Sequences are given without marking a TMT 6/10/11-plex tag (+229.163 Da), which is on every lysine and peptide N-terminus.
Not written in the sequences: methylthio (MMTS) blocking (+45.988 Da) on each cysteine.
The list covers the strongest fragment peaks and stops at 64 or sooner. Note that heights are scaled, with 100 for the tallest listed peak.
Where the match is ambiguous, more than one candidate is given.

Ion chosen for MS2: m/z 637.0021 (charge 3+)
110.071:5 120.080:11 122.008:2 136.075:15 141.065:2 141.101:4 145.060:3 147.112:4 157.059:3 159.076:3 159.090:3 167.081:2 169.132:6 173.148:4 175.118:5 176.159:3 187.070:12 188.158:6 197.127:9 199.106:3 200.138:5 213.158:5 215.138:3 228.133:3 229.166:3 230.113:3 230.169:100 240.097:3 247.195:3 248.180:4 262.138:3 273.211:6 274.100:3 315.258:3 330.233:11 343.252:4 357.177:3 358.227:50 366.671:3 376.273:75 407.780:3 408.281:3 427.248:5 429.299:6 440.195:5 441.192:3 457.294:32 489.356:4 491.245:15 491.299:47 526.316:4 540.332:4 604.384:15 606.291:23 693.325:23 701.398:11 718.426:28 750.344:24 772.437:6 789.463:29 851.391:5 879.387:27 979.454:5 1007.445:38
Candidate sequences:
1. QVCSGEQLANLDK [secure]
Modifications: only the fixed ones; Elemental formula: C74[13C]8H139N19[15N]2O26S2; Cleavages seen: 12 of 12; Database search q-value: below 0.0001; Precursor neutral mass: 1907.984 Da
Fragment annotation:
internal SG: 145.06
internal GE-CO: 159.08
internal GE: 187.07
internal NL-CO: 200.14
internal NL: 228.13
whole tag: 230.17
internal SGE: 274.10
a1: 330.23
b1: 358.23
y1: 376.27
a2: 429.30
b2: 457.29
y2: 491.30
y3: 604.38
b3: 606.29
b4: 693.33
y4-NH3: 701.40
y4: 718.43
b5: 750.34
y5-NH3: 772.44
y5: 789.46
a6: 851.39
b6: 879.39
a7: 979.45
b7: 1007.45

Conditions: The study's record names Mus musculus and Rattus norvegicus. enzyme=trypsin. MS instrument: Q Exactive HF.